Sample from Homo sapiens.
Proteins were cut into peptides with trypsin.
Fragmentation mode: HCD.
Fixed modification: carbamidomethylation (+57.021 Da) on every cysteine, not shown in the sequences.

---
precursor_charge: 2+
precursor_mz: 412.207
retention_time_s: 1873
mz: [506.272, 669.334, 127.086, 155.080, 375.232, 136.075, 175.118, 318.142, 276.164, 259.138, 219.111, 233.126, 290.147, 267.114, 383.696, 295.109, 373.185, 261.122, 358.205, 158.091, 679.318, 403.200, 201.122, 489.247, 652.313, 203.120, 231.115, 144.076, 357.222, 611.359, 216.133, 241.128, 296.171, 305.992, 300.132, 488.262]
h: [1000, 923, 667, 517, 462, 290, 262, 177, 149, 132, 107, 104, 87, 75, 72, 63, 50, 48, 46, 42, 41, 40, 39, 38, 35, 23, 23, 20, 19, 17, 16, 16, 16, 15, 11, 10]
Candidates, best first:
- GPYMVTR (confident)
Modifications: none; Calculated mass: 822.4058 Da; Explained intensity: 95%; Cleavages seen: 6 of 6; Species: Homo sapiens
Ion assignments: a_2 at 127.086 | imm. Y at 136.075 | b_2 at 155.080 | y_1-17 at 158.091 | y_1 at 175.118 | int. VT at 201.122 | int. MV-28 at 203.120 | int. MV at 231.115 | int. PY-28 at 233.126 | y_2-17 at 259.138 | int. PY at 261.122 | int. YM-28 at 267.114 | y_2 at 276.164 | a_3 at 290.147 | int. YM at 295.109 | b_3-18 at 300.132 | b_3 at 318.142 | y_3-18 at 357.222 | y_3-17 at 358.205 | y_3 at 375.232 | y_6^2 at 383.696 | precursor-18^2 at 403.200 | y_4-18 at 488.262 | y_4-17 at 489.247 | y_4 at 506.272 | y_5-17 at 652.313 | y_5 at 669.334